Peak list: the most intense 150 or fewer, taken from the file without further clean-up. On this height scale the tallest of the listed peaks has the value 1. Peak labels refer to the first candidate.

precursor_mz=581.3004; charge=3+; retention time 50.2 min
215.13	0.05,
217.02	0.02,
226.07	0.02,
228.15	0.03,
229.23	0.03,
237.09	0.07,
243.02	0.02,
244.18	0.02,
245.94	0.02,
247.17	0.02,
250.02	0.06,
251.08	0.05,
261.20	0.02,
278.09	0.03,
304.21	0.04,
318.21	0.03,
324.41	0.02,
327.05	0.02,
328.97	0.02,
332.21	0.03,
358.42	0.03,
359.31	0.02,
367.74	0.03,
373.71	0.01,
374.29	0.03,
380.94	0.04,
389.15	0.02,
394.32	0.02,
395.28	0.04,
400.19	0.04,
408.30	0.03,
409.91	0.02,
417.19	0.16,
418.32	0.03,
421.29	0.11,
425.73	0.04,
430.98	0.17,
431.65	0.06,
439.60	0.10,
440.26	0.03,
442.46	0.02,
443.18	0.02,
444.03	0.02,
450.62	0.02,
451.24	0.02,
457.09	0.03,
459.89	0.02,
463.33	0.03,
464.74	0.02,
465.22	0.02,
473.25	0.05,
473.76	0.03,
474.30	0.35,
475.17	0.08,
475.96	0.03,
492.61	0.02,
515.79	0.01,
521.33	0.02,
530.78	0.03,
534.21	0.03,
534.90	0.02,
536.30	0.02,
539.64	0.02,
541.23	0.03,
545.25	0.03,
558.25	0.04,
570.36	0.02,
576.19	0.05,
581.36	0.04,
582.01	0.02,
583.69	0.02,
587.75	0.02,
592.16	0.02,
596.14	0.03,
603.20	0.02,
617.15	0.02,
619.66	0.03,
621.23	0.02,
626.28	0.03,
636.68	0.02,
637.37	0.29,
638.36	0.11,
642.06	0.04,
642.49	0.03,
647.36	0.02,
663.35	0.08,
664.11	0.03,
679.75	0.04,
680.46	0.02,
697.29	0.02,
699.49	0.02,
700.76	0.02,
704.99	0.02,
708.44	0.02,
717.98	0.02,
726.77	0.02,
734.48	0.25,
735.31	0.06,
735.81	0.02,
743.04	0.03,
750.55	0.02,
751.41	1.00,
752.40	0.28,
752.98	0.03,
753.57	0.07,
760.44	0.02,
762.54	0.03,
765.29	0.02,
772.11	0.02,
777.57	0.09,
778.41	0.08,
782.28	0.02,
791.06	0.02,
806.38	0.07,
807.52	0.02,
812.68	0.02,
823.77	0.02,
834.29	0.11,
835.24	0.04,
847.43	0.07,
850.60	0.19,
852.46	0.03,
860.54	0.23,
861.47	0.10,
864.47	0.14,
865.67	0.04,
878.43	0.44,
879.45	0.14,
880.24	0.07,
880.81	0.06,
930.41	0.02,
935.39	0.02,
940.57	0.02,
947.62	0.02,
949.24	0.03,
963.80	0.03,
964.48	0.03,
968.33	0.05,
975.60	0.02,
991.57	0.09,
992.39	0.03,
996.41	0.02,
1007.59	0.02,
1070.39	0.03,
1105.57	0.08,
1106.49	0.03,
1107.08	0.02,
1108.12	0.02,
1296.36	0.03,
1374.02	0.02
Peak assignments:
* 304.21 = y2
* 417.19 = y3
* 474.30 = y4
* 637.37 = y5
* 751.41 = y6
* 864.47 = y7
* 421.29 = b3
* 777.57 = b6
* 878.43 = b7
* 439.60 = b7 2+
* 991.57 = b8
* 1105.57 = b9
* 760.44 = b6-NH3
* 860.54 = b7-H2O
* 430.98 = b7-H2O 2+
* 418.32 = y3 isotope
* 475.17 = y4 isotope
* 638.36 = y5 isotope
* 752.40 = y6 isotope
* 861.47 = b7-H2O isotope
* 879.45 = b7 isotope
* 992.39 = b8 isotope
* 1106.49 = b9 isotope
Ranked matches:
1) TYRLENTLNYGLER, 0.99
Mass error: -0.1 ppm
Backbone bonds with an ion: 8 of 13
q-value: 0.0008
Termini: one end was not made by the enzyme
Order taken from the database: T1-R3, L4-N6, E13-R14

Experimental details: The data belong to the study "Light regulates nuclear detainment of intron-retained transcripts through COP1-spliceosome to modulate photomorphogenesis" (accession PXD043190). The sample is from Arabidopsis thaliana. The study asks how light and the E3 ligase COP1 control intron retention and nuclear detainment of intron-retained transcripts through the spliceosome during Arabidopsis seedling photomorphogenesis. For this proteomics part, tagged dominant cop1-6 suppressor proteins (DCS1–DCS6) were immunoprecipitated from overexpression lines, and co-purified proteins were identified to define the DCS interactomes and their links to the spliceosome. The sample was digested using trypsin. The instrument in this experiment was Orbitrap Fusion; ions were fragmented by HCD. Fragments were measured at unit resolution, so match them within 0.5 m/z.